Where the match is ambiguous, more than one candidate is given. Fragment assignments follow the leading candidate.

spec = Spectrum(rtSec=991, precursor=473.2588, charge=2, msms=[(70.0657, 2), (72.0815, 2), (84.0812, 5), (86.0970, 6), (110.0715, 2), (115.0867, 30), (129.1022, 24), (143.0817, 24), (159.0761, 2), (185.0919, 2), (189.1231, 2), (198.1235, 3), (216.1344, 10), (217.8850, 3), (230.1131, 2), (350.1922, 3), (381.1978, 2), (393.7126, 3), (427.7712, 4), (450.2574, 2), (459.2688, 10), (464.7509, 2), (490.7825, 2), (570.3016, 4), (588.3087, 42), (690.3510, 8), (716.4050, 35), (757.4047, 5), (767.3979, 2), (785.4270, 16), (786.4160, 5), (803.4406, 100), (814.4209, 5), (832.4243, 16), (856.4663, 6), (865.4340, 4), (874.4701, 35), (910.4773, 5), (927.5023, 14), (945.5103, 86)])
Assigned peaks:
189.1231 y2 +GL
459.2688 y4 +RN
588.3087 y5 +E
716.4050 y6 +K
803.4406 y7 +S
874.4701 y8 +A
143.0817 b2 +AA
230.1131 b3 +S
757.4047 b7
814.4209 b8 +G
570.3016 y5-H2O
350.1922 y6-NH3++
785.4270 y7-H2O
786.4160 y7-NH3
393.7126 y7-NH3++
856.4663 y8-H2O
115.0867 a2
464.7509 parent-NH3++
945.5103 parent
159.0761 internal AS
198.1235 internal SK-H2O
216.1344 internal SK
84.0812 immonium K-NH3
86.0970 immonium L/I
Possible peptides:
  AASKERNGL - 99%
Bond coverage: 7 of 8
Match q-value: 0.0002
Protein match: Histone H1.5 (H1-5, P16401)
Location: 52-60
Species: Homo sapiens
Precursor neutral mass: 944.503 Da

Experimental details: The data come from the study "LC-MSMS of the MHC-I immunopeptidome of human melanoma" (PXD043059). In terms of species, the sample is from Homo sapiens. Conditions of this sample: extract: MHC class I immunoprecipitated peptides. No protease digestion was performed before the peptides were measured. For these measurements the instrument was orbitrap.